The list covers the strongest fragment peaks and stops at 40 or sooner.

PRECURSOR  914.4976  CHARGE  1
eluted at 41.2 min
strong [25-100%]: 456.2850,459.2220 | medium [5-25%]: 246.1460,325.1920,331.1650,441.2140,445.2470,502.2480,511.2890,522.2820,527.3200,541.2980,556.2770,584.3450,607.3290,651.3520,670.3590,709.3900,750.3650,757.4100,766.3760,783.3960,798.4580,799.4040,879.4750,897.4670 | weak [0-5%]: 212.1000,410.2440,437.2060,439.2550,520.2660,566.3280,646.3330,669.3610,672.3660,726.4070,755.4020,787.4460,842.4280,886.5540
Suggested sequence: TSAAQPLNL - very strong
Modified residues: none; Molecular formula: C39H67N11O14; Monoisotopic mass: 913.4869 Da; Share of listed intensity explained: 64%; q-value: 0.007; Species: Homo sapiens; Residues the ladder does not order: T1-A4
Ion assignments: y2 246.1460 | y4 456.2850 | y5 584.3450 | b4 331.1650 | b5 459.2220 | b6 556.2770 | b7 669.3610 | b8 783.3960 | y4-NH3 439.2550 | y7-NH3 709.3900 | b5-H2O 441.2140 | b7-H2O 651.3520 | b8-NH3 766.3760 | a8 755.4020 | parent-NH3 897.4670 | internal-PLN 325.1920 | internal-AQPL 410.2440

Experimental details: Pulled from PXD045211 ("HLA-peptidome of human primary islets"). Biological source: Homo sapiens. Conditions of this sample: material: pancreatic islets; clinical group: non-diabetic donor; treatment: none (untreated); extract: HLA class I-bound peptides (W6/32 immunoprecipitation). No digest: the peptides were measured without adding a protease. Source instrument: timsTOF SCP.